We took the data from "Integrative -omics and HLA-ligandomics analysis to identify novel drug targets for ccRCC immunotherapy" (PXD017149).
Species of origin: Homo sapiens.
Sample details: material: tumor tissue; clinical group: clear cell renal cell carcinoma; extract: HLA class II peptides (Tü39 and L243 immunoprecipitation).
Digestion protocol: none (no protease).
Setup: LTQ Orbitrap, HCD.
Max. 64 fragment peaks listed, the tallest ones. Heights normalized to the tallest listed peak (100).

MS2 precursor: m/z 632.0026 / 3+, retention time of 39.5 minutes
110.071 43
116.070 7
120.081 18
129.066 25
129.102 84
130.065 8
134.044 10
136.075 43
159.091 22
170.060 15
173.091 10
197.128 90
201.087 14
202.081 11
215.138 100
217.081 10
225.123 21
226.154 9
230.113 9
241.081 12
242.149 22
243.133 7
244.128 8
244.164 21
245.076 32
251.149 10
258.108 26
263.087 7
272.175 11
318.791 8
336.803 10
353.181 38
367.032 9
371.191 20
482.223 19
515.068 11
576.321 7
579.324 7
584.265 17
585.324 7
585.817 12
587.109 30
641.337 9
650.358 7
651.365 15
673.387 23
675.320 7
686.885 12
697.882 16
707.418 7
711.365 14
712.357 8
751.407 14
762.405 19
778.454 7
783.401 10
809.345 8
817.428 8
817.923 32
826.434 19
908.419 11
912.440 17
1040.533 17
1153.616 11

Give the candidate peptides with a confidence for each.
1. EIQEIQLKEAKHIAED (0.99)

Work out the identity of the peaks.
y1 134.044
y2 263.087
y5 584.265
y6 712.357
y7 783.401
y8 912.440
y9 1040.533
y10 1153.616
y11^2 641.337
y12^2 697.882
y13^2 762.405
y14^2 826.434
b2 243.133
b3 371.191
y2-H2O 245.076
y14-H2O^2 817.428
y14-NH3^2 817.923
b2-H2O 225.123
b3-H2O 353.181
b4-H2O 482.223
a2 215.138
internal EA-CO 173.091
internal EA 201.087
internal QE-CO 230.113
internal IQ 242.149
internal HI 251.149
internal QE 258.108
H immonium 110.071

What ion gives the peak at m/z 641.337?
That peak, m/z 641.337, is y11^2: the last 11 residues (QLKEAKHIAED), charge 2+.

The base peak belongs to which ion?
That peak, m/z 215.138, is a2: the first 2 residues (EI), charge 1+, minus CO.